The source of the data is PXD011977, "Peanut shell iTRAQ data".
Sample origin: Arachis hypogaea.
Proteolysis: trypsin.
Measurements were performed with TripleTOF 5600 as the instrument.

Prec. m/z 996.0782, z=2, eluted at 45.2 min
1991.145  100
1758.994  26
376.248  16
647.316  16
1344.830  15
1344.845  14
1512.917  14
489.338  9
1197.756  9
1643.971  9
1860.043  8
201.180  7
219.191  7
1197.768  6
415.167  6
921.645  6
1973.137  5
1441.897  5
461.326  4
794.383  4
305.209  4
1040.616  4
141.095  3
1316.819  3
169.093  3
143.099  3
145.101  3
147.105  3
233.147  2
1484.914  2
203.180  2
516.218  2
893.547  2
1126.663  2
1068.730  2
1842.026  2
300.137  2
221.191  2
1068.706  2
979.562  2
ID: [iTRAQ8plex]-AIK[iTRAQ8plex]FEFPAMDTL
P(correct): 99%
Elemental formula: C79[13C]14H147N19[15N]2O24S
Theoretical neutral mass: 1990.1059 Da
Precursor neutral mass: 1990.142 Da
Labelled peaks: b10 (1758.99); b1 (376.25); y6 (647.32); b6 (1344.83); b8 (1512.92); b2 (489.34); b5 (1197.76); b9 (1643.97); b11 (1860.04); internal PAMD (415.17); b3 (921.65); b7 (1441.90); y7 (794.38); y2 (233.15); a8 (1484.91); internal PAMDT (516.22); b11-H2O (1842.03); b4 (1068.71)